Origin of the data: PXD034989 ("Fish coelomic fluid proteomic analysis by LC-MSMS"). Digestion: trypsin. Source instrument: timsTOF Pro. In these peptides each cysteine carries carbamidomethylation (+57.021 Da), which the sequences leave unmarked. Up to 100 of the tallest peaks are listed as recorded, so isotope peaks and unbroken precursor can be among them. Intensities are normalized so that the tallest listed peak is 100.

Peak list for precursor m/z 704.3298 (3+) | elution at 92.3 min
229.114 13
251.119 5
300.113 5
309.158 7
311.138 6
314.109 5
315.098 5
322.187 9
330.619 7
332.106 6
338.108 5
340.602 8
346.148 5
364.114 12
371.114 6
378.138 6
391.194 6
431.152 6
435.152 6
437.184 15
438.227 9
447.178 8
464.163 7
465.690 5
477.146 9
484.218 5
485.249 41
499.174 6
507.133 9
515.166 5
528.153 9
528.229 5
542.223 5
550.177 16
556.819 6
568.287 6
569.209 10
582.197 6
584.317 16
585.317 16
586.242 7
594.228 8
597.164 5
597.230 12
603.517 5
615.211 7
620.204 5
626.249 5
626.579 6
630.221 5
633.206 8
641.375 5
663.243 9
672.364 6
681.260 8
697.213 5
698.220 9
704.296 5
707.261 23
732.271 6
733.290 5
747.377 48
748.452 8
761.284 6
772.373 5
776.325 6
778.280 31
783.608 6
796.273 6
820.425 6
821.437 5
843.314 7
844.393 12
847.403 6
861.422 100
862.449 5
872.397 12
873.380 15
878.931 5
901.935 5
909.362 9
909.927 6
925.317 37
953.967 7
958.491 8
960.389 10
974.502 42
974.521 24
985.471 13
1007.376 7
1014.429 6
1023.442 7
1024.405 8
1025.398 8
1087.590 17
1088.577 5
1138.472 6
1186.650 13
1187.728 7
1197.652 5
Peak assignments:
- y(2)+, 322.187
- y(3)+, 485.249
- y(4)+, 584.317
- y(5)+, 747.377
- y(6)+, 861.422
- y(7)+, 974.502
- y(8)+, 1087.590
- y(9)+, 1186.650
- b(2)+, 229.114
- b(6)+, 707.261
- b(7)+, 778.280
- b(8)+, 925.317
- b(9)+, 1024.405
- y(6)-NH3+, 844.393
- y(9)-NH3++, 585.317
- b(9)-CH4SO+, 960.389
- internal YF, 311.138
- internal DSE, 332.106
- internal SEM[+15.9949], 364.114
- internal INY, 391.194
- internal SEM[+15.9949]A, 435.152
Match: DLDSEM[+15.9949]AM[+15.9949]VLINYVYFR - 0.99
Mods: oxidation on M6 and oxidation on M8 | Elemental formula: C94H143N21O30S2 | Calculated mass: 2109.9751 Da | Intensity explained: 45% | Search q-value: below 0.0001 | From protein: Serpin family A member 4 (LOC116046957, A0A8C9YKM6) | Residues: 189-205 | Stretches of unproven order: D1-L2, D3-M6, F16-R17